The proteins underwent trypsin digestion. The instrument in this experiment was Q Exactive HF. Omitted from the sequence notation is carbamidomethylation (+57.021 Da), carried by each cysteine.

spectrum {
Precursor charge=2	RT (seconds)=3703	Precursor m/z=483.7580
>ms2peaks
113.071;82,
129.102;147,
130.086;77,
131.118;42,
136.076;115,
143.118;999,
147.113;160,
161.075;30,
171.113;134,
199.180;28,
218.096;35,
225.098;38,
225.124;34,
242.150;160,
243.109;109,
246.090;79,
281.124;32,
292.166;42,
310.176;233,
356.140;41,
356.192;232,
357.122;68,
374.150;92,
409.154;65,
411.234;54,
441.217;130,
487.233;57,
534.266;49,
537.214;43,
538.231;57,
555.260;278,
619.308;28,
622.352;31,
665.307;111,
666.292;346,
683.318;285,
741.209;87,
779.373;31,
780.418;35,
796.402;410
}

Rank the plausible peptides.
GIIQNMYK, 0.99

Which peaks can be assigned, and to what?
y1-H2O at 129.102, y1-NH3 at 130.086, imm. Y at 136.076, a2 at 143.118, y1 at 147.113, b2 at 171.113, int NM-CO at 218.096, int IQ at 242.150, int QN at 243.109, int NM at 246.090, y2-H2O at 292.166, y2 at 310.176, int IQN at 356.192, int QNM at 374.150, int NMY at 409.154, y3 at 441.217, int IQNM at 487.233, int QNMY at 537.214, y4-NH3 at 538.231, y4 at 555.260, y5-NH3 at 666.292, y5 at 683.318, y6-NH3 at 779.373, y6 at 796.402

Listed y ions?
y1, y2, y3, y4, y5 and y6.

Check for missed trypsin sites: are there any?
Zero.

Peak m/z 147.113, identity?
mz=147.113; ion=y1; description=the last residue (K), charge 1+